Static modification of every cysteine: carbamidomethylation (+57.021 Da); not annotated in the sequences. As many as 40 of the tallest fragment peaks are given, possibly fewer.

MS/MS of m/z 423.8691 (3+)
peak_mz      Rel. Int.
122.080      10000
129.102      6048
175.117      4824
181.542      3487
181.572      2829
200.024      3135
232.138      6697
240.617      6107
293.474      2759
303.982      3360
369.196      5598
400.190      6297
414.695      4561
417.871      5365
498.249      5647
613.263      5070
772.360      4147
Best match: QRDEKDEHGR, 0.99
PTMs: none
Monoisotopic mass: 1268.5858 Da
Precursor error: -0.2 ppm
Matched intensity: 40%
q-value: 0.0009
Protein: Heterogeneous nuclear ribonucleoprotein U-like protein 2 (HNRNPUL2, Q1KMD3)
Location: 203-212
Order not fixed by the main ion series: Q1-D3, E4-K5, D6-E7
Interpreted peaks:
ion	m/z
y1	175.117
y2	232.138
y3	369.196
y5	613.263
b3	400.190
y4-H2O^2	240.617

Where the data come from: The sample derives from Homo sapiens. Digestion enzyme: trypsin. Acquired on Orbitrap Eclipse with HCD.